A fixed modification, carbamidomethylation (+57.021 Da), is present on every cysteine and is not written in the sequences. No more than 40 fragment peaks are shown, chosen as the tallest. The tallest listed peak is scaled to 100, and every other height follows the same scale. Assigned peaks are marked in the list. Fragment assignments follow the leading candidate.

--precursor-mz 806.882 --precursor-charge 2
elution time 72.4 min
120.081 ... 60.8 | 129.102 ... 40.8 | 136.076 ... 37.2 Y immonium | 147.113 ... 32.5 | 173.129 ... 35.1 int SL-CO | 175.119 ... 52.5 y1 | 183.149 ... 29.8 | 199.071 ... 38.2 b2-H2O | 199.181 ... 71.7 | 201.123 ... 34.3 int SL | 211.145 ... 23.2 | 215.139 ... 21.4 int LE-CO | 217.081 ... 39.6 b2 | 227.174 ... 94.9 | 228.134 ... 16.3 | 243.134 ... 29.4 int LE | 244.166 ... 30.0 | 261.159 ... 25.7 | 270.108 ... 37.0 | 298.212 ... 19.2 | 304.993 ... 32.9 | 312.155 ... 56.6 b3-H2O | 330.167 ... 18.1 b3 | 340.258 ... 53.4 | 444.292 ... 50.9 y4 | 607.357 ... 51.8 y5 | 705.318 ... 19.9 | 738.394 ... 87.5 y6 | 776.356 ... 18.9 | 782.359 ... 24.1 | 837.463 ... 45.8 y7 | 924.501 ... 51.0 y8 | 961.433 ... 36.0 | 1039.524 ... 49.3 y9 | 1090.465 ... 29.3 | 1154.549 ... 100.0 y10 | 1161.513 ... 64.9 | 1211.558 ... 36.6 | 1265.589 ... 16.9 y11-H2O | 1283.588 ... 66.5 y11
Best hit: ESLEDDSVMYGLVR
Confidence: 0.99
Bonds covered: 10 of 13
Residues the ladder does not order: E1-S2, G11-V13

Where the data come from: Digested with trypsin. Precursors were fragmented using HCD; instrument: Q Exactive HF-X.